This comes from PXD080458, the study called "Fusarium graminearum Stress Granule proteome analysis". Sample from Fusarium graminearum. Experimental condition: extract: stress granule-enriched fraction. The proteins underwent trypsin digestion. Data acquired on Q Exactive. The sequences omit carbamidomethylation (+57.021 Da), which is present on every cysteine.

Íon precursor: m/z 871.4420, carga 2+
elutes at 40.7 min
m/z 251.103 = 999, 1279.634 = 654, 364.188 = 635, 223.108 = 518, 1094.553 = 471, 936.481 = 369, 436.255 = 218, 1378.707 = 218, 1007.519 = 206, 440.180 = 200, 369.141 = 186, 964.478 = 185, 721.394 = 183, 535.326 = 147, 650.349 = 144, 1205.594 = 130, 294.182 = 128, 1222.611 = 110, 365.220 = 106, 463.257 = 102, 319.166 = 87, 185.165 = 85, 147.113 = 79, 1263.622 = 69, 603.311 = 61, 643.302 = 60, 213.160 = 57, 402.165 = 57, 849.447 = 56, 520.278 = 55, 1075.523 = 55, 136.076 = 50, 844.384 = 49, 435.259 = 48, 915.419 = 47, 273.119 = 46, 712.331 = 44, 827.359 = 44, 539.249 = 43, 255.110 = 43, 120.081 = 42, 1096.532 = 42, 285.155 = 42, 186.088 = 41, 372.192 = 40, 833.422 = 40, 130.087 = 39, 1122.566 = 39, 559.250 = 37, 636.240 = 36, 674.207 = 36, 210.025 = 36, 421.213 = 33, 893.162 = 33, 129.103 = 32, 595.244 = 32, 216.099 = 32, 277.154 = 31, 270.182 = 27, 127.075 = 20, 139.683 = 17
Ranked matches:
1. SYIVGQSASQADVAAFK	very high, 99%
PTMs: none | Molecular formula: C77H120N20O26 | Calculated monoisotopic mass: 1740.8683 Da | Mass error: +0.7 ppm | Source protein: Elongation factor 1-beta (FUG_LOCUS257877, A0A2H3FTD3) | Location: 23-39 | Species: Gibberella zeae | Measured neutral mass: 1740.869 Da
Fragment assignments:
251.10: b2+
1279.63: y13+
364.19: b3+
223.11: a2+
1094.55: y11+
936.48: y9+
436.26: y4+
1378.71: y14+
1007.52: y10+
721.39: y7+
535.33: y5+
650.35: y6+
1205.59: y12-NH3+
294.18: y2+
1222.61: y12+
365.22: y3+
463.26: b4+
185.17: int IV-CO
147.11: y1+
213.16: int IV
402.17: int SQAD
849.45: y8+
520.28: b5+
136.08: imm Y
435.26: a4+
273.12: int GQS
255.11: int GQS-H2O
120.08: imm F
285.16: int VGQ
186.09: int GQ
372.19: int VGQS
130.09: y1-NH3+
129.10: y1-H2O+
216.10: int QS
277.15: y2-NH3+
270.18: int IVG